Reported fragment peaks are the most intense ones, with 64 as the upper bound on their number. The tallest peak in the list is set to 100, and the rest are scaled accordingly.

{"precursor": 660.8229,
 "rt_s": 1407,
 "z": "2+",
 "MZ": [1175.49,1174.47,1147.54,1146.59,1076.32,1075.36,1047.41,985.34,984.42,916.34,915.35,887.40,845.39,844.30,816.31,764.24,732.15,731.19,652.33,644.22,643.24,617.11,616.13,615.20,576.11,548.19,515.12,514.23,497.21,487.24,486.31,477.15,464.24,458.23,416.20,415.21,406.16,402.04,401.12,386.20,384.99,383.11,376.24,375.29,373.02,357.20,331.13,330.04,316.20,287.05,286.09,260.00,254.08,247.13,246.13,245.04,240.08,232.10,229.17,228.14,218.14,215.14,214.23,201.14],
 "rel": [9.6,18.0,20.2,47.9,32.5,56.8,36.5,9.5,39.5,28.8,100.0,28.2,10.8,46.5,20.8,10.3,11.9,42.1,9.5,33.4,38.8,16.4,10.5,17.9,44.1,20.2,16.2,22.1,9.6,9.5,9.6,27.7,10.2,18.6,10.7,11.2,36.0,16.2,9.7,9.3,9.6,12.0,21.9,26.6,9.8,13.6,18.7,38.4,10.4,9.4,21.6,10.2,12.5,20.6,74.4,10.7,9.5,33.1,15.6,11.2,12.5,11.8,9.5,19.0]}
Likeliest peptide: MNREEALAC[+57.0215]VK
Certainty: 0.99
Mods: carbamidomethylation on C9; Calculated mass: 1319.6326 Da; Precursor error: -1.0 ppm; Matched intensity: 40%; Source protein: Bis(5'-nucleosyl)-tetraphosphatase, symmetrical (yqeK, P54456); Protein positions: 1-11; Organism: Bacillus subtilis; Precursor neutral mass: 1319.631 Da
Annotated peaks: 246.13 is y2; 406.16 is y3; 477.15 is y4; 402.04 is b3; 731.19 is b6; 844.30 is b7; 915.35 is b8; 458.23 is b8^2; 1174.47 is b10; 384.99 is b3-NH3; 816.31 is a7; 887.40 is a8; 228.14 is y2-H2O or b2-H2O; 1075.36 is b9 or y9; 732.15 is b6 iso1; 845.39 is b7 iso1; 916.34 is b8 iso1; 1175.49 is b10 iso1

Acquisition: Derived from Bacillus subtilis subsp. subtilis NCIB 3610 = ATCC 6051 = DSM 10. Experimental condition: strain: NCIB 3610; material: pellicle biofilm cells; time: 28 h. The peptides come from proteins digested with trypsin. Precursors were fragmented using HCD. Fragment m/z values are accurate only to about 0.5.